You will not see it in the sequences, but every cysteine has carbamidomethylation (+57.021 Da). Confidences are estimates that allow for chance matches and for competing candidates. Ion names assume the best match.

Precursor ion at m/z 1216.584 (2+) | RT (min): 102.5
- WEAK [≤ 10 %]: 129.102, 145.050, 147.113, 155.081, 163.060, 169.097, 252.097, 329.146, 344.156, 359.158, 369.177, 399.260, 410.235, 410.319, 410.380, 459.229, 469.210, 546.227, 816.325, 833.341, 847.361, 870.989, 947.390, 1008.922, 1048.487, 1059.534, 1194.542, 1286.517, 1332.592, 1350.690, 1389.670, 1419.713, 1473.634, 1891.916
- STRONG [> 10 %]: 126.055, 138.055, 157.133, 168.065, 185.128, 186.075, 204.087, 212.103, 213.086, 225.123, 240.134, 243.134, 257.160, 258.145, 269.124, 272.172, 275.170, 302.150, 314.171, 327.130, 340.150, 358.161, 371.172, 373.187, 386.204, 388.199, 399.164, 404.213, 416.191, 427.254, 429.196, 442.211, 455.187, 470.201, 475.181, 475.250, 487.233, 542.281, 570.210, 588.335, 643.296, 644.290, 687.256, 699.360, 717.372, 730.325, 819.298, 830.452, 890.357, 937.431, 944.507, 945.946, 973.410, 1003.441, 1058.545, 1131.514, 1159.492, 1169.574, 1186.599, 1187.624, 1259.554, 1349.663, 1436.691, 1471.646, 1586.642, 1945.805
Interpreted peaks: 147.11: y_1 +K | 275.17: y_2 +Q | 404.21: y_3 +E | 475.25: y_4 +A | 588.34: y_5 +I | 717.37: y_6 +E | 830.45: y_7 +L | 944.51: y_8 +N | 1058.55: y_9 +N | 1186.60: y_10 +Q | 1349.66: y_11 +Y | 1436.69: y_12 +S | 945.95: y_16^2 | 1003.44: y_17^2 +D | 185.13: b_2 +AL | 314.17: b_3 +E | 427.25: b_4 +L | 542.28: b_5 +D | 129.10: y_1-H2O | 257.16: y_2-H2O | 258.15: y_2-NH3 | 386.20: y_3-H2O | 699.36: y_6-H2O | 1169.57: y_10-NH3 | 937.43: y_16-NH3^2 | 1471.65: b_13-NH3 | 157.13: a_2 | 399.26: a_4 | 213.09: int DP | 225.12: int LE-H2O | 243.13: int LE | 327.13: int PDN | 329.15: int AEQ | 340.15: int ELD-H2O | 358.16: int ELD | 455.19: int PDNQ
Best candidate: ALELDPDNQSYQNNLEIAEQK 99%
Modifications: none; Calculated mass: 2431.1503 Da; Intensity explained: 52%; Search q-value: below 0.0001; Measured neutral mass: 2431.153 Da

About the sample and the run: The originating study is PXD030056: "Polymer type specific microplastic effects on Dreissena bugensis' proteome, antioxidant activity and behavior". The sample material stems from Dreissena rostriformis bugensis. The sample: material: digestive gland. Proteins were digested with trypsin. Run on Q Exactive HF-X.